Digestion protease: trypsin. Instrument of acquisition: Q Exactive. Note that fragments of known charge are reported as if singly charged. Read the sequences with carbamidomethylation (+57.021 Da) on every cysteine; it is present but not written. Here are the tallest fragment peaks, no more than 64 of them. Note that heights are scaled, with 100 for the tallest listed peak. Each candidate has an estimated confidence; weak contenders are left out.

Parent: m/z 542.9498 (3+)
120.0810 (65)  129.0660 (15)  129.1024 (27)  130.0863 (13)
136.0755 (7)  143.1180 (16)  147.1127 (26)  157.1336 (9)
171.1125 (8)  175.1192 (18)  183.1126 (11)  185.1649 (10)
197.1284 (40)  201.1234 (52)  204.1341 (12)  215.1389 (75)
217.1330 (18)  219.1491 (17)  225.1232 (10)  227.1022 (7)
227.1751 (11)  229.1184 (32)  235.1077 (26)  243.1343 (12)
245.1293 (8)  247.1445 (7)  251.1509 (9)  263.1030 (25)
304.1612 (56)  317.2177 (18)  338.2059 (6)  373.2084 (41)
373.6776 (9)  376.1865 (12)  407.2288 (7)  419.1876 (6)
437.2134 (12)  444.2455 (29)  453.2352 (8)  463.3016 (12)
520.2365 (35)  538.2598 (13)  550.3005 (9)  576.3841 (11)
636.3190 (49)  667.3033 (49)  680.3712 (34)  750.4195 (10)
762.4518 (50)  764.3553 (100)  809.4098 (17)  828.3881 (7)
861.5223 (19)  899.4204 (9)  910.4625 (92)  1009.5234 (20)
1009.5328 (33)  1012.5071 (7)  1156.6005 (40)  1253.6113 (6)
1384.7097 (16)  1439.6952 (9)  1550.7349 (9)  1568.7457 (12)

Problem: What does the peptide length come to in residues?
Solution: Number of residues: 14.

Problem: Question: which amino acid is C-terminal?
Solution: Lysine (K)

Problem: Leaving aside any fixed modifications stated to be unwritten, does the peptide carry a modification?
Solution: The answer is no.

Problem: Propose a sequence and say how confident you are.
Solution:
- EILDFVTEHVAPEK [high, 99%]

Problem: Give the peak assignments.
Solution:
| m/z | ion |
|---|---|
| 147.1127 | y1 |
| 373.2084 | y3 |
| 444.2455 | y4 |
| 680.3712 | y6 |
| 809.4098 | y7 |
| 910.4625 | y8 |
| 1009.5328 | y9 |
| 1156.6005 | y10 |
| 636.3190 | y11++ |
| 1384.7097 | y12 |
| 243.1343 | b2 |
| 129.1024 | y1-H2O |
| 130.0863 | y1-NH3 |
| 1253.6113 | y11-H2O |
| 225.1232 | b2-H2O |
| 338.2059 | b3-H2O |
| 453.2352 | b4-H2O |
| 215.1389 | a2 |
| 376.1865 | int(LDF) |
| 437.2134 | int(EHVA) |
| 120.0810 | imm(F) |